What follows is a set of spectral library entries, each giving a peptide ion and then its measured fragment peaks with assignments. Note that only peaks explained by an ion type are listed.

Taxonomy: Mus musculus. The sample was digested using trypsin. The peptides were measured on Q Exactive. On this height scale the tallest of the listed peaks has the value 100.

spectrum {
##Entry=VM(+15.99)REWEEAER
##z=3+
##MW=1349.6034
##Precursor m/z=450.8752
#m/z	height	Annotation
594.276	100	y9-CH4SO++
504.241	46	y4
633.282	33	y5
552.757	26	y8++
626.267	25	y9++
375.199	22	y3
175.119	21	y1
615.274	16	y5-H2O
819.365	16	y6
948.401	15	y7
718.326	13	b5
486.229	11	y4-H2O
783.375	10	b6-CH4SO
543.756	9	y8-H2O++
532.256	8	b4
468.257	5	b4-CH4SO
}
Estimated confidence: firm

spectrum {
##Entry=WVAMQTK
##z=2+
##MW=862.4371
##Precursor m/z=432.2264
#m/z	height	Annotation
258.160	100	a2
578.296	96	y5
359.191	95	y3-NH3
159.092	86	immonium W
376.219	80	y3
507.262	59	y4
358.209	58	y3-H2O
129.102	48	y1-H2O
248.161	45	y2
147.113	20	y1
331.141	20	int AMQ
72.081	18	immonium V
84.081	17	immonium K-NH3
101.071	12	immonium Q
361.154	11	int MQT
84.045	10	immonium Q-NH3
}
Estimated confidence: firm

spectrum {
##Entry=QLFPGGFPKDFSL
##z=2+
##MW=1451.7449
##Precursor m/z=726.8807
#m/z	height	Annotation
1064.539	100	y10
706.377	99	y6
389.219	24	b3
967.483	21	y9
575.279	16	int PKDFS
214.155	16	a2
688.361	15	y6-H2O
488.252	14	int FPKD
242.150	12	b2
226.155	10	int PK
372.191	10	b3-NH3
120.081	9	immonium F
359.171	8	int FPGG
371.207	8	b3-H2O
532.775	7	y10++
224.140	7	b2-H2O
853.442	6	y7
341.182	6	int PKD
729.370	5	b7-H2O
219.134	4	y2
456.222	4	int PGGFP
225.123	4	b2-NH3
212.104	3	int PGG
481.235	2	y4
201.123	2	y2-H2O
155.082	2	int PG
132.102	2	y1
235.108	1	int FS
}
Estimated confidence: firm

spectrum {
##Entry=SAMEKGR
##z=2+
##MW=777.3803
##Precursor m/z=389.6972
#m/z	height	Annotation
489.278	100	y4
360.235	86	y3
310.663	63	y5++
131.081	47	a2
346.180	37	y6++
620.314	36	y5
84.081	36	immonium K-NH3
175.119	32	y1
159.077	20	b2
104.053	19	immonium M
232.140	15	y2
471.263	11	y4-H2O
102.055	8	immonium E
84.045	6	immonium E-H2O
472.248	6	y4-NH3
175.090	5	int AM-CO
233.096	5	int ME-CO
343.209	5	y3-NH3
261.090	5	int ME
236.139	4	y4-H2O++
112.087	4	immonium R-NH3
158.093	3	y1-NH3
203.085	3	int AM
262.119	3	a3
186.123	3	int KG
60.043	2	a1
}
Estimated confidence: firm

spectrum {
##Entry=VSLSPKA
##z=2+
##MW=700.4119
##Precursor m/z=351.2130
#m/z	height	Annotation
315.202	100	y3
72.081	40	immonium V
402.234	37	y4
226.155	35	int PK
86.096	23	immonium L/I
602.351	16	y6
218.150	16	y2
187.108	11	b2
313.187	10	int SPK
70.065	8	immonium P
84.082	7	immonium K-NH3
201.123	7	y2-NH3
384.222	4	y4-H2O
515.324	4	y5
185.092	3	int SP
}
Estimated confidence: firm

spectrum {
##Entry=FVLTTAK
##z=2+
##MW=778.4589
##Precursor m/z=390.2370
#m/z	height	Annotation
219.149	100	a2
120.081	90	immonium F
533.330	68	y5
420.245	50	y4
319.198	42	y3
218.150	20	y2
197.128	20	int LT-H2O
129.102	16	y1-H2O
515.319	16	y5-H2O
72.081	15	immonium V
86.096	13	immonium L/I
147.113	13	y1
247.143	12	b2
301.187	5	y3-H2O
215.139	5	int LT
200.139	5	y2-H2O
84.082	4	immonium K-NH3
130.086	3	y1-NH3
}
Estimated confidence: firm